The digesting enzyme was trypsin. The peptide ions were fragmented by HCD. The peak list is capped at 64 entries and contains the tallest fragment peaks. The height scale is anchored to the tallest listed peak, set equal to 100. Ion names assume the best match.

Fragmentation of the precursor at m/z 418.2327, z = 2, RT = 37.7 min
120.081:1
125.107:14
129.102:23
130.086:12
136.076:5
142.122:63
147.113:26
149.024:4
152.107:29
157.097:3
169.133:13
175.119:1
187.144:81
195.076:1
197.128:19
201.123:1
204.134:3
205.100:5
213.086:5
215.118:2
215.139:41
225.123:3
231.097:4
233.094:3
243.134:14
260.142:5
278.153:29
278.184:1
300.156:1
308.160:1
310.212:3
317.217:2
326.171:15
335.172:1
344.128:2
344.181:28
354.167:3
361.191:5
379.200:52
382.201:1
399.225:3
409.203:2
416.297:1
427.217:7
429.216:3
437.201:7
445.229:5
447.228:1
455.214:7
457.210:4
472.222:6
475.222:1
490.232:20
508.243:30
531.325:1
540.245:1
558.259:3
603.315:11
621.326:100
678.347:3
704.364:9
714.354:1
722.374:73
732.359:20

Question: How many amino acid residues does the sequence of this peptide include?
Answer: The peptide has 7 residues.

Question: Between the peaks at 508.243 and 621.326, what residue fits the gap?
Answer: gap=113.083; residue=leucine or isoleucine (L/I); residue mass=113.084

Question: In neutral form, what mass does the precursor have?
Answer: 834.451 Da, which is the difference m/z − 1.00728 multiplied by 2.

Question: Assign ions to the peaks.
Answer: 147.11 = y1 +K | 278.15 = y2 +M | 379.20 = y3 +T | 508.24 = y4 +E | 621.33 = y5 +L | 722.37 = y6 +T | 215.14 = b2 +LT | 129.10 = y1-H2O | 130.09 = y1-NH3 | 260.14 = y2-H2O | 361.19 = y3-H2O | 490.23 = y4-H2O | 603.32 = y5-H2O | 704.36 = y6-H2O | 197.13 = b2-H2O | 310.21 = b3-H2O | 187.14 = a2 | 205.10 = int. TM-CO | 213.09 = int. ET-H2O | 225.12 = int. LE-H2O | 231.10 = int. ET | 233.09 = int. TM | 243.13 = int. LE | 326.17 = int. TLE-H2O | 344.18 = int. TLE | 445.23 = int. TLET | 475.22 = int. LETM

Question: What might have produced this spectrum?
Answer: LTLETMK [confident, 99%]

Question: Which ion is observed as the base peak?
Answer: The ion y5 gives the peak at m/z 621.326; it corresponds to the last 5 residues (LETMK), charge 1+.

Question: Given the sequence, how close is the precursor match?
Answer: Expected m/z 418.2333; deviation -1.5 ppm.